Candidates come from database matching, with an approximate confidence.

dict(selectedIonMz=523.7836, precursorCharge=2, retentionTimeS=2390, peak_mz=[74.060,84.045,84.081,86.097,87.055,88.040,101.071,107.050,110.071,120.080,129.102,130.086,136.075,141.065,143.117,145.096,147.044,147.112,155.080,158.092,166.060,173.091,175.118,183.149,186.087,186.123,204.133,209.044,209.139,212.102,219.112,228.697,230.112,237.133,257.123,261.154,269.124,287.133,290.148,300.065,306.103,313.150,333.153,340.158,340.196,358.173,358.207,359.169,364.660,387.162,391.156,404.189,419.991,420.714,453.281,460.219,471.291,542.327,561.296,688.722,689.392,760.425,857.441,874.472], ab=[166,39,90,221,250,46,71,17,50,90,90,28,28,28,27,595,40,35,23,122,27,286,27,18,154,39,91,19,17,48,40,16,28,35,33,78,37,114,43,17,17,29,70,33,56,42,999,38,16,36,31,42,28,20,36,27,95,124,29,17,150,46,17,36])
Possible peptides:
1. TANAFALPGGK (secure, 99%)
Modified residues: none | Explained intensity: 83% | Cleavages seen: 9 of 10 | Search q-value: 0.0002 | Protein match: Putative Peptidase M48, Ste24p (NITMOv2_0851, A0A0K2G8I6) | Taxon: Nitrospira moscoviensis | Order taken from the database: T1-A2
Matched peaks: y4 (358.207), a2 (145.096), b2 (173.091), imm N (87.055), imm L/I (86.097), a1 (74.060), internal AN (186.087), y7 (689.392), y6 (542.327), internal AN-CO (158.092), b3 (287.133), y5 (471.291), y2 (204.133), y1-H2O (129.102), imm F (120.080), imm K-NH3 (84.081), y3 (261.154), internal NAF (333.153), y4-H2O (340.196), internal PGG (212.102), y8 (760.425), internal AFA (290.148), internal ANAF (404.189), b4 (358.173), internal AF (219.112), y2-H2O (186.123), b3-H2O (269.124), y9 (874.472), y1 (147.112), internal ANA (257.123), b4-H2O (340.158), y1-NH3 (130.086), b2-H2O (155.080), y9-NH3 (857.441)

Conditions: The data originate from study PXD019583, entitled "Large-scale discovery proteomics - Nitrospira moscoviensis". organism=Nitrospira moscoviensis. Conditions of this sample: run type: fraction series; strain: M-1; genome: NZ_CP011801.1; material: cells; medium: NOB mineral salts medium with nitrite; setting: membrane bioreactor, steady state; extract: soluble protein fraction, high pH reversed-phase fractionated; fraction: high pH fraction 5. The digestion used trypsin. Spectra from Q Exactive.